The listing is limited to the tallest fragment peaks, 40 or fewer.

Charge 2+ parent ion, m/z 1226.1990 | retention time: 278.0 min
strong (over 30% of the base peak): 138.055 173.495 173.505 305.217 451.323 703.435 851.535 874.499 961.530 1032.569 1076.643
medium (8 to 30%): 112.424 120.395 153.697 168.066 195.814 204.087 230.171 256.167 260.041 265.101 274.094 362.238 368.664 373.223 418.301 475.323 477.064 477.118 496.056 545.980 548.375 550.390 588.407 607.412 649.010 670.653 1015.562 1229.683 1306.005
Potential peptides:
#1 (tmtpro)-GILDGNSAPVFPQPFGVK(tmtpro) (confidence 99%)
Modified residues: a TMTpro tag on the N-terminus and a TMTpro tag on K18 | Elemental formula: C102[13C]14H181N23[15N]4O30 | Calculated mass: 2450.3819 Da | Precursor error: +0.6 ppm | Share of listed intensity explained: 48% | Bond coverage: 12 of 17 | From protein: ADP-ribosylhydrolase ARH1 (Adprh, P54923) | Protein positions: 240-257 | Observed mass: 2450.383 Da
Marked peaks:
- 305.217: intact tag
- 362.238: b1
- 451.323: y1
- 475.323: b2
- 550.390: y2
- 588.407: b3
- 607.412: y3
- 703.435: b4
- 851.535: y5
- 874.499: b6
- 961.530: b7
- 1032.569: b8
- 1076.643: y7

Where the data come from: Sample species: Mus musculus. Proteolysis: trypsin. Which instrument and fragmentation? Orbitrap Fusion and HCD.